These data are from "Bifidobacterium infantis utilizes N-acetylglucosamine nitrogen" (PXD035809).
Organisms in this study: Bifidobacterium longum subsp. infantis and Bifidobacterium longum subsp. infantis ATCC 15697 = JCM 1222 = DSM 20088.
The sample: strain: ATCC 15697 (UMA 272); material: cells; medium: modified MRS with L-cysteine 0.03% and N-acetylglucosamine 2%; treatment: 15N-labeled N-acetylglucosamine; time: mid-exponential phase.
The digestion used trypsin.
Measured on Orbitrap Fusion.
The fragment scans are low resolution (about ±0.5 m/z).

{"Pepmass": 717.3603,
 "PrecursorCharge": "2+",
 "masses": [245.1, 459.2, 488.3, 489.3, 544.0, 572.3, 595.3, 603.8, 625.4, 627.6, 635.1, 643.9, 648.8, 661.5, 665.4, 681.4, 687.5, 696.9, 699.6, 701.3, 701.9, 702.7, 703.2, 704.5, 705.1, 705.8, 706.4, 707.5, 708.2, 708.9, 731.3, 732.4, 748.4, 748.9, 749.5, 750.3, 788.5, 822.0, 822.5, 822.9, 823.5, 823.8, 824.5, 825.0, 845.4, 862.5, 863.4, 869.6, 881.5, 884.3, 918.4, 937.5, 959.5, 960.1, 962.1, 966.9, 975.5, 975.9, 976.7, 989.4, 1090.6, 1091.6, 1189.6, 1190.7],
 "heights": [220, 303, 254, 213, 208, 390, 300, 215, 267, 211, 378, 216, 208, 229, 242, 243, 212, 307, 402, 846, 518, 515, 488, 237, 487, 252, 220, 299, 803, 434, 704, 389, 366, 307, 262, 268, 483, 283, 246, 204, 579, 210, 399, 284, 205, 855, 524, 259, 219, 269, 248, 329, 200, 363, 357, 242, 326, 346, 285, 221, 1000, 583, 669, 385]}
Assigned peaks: 488.3 y_5 | 731.3 y_7 +NE | 862.5 y_8 +M | 975.5 y_9 +L | 1090.6 y_10 +D | 1189.6 y_11 +V | 595.3 y_11^2+ | 245.1 b_2 +ML | 459.2 b_4 +VD | 572.3 b_5 +L | 845.4 y_8-17 | 708.2 precursor-18^2+ | 732.4 y_7 isotope | 863.4 y_8 isotope | 1091.6 y_10 isotope | 1190.7 y_11 isotope
Candidate: MLVDLMNEGGLNK
Estimated confidence: secure
Mods: none; Formula: C60H104N16O20S2; Monoisotopic mass: 1432.7054 Da; Intensity explained: 34%; Bond coverage: 6 of 12; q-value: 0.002; Organism: Bifidobacterium longum; Order taken from the database: M1-L2, N7-E8, G9-K13